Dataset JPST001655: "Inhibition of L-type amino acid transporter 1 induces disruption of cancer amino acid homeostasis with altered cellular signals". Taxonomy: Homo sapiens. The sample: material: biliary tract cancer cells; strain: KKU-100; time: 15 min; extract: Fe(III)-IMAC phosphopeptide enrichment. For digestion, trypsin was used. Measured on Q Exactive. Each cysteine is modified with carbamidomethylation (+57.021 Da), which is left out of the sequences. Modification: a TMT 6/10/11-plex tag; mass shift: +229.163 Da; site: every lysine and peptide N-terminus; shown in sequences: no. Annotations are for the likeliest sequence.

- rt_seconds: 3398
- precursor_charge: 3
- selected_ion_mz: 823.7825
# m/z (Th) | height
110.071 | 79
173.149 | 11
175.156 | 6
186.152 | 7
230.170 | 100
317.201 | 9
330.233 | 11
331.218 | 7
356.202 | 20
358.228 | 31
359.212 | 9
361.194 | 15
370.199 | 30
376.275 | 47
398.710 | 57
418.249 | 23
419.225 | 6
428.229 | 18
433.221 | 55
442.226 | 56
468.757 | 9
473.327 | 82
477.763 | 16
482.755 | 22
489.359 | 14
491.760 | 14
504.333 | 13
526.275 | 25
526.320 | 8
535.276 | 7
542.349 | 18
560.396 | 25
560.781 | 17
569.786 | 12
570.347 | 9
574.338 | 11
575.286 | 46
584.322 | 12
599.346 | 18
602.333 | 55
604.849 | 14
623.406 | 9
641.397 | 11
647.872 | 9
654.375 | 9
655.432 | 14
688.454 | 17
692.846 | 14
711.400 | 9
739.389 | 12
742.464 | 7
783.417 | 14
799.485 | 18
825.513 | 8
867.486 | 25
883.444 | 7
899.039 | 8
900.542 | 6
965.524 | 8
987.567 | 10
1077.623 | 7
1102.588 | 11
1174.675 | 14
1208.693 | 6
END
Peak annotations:
- 376.275: y1
- 504.333: y2
- 641.397: y3
- 867.486: y5
- 1077.623: y7
- 1174.675: y8
- 359.212: b1
- 575.286: b3
- 899.039: y12-H3PO4++
- 599.346: b7-H3PO4++
- 647.872: b8-H3PO4++
- 331.218: a1
- 110.071: imm(H)
- 230.170: whole tag
Possible identities:
  ETDPVKS[Phospho]PPLPEHQK 0.99
Modifications: phosphorylation on S7
Calculated mass: 2468.3285 Da
Mass error: -1.1 ppm
Explained intensity: 30%
Bonds covered: 8 of 14
From protein: Chromosome alignment-maintaining phosphoprotein 1 (CHAMP1, Q96JM3)
Residues: 102-116
Species: Homo sapiens
Precursor neutral mass: 2468.326 Da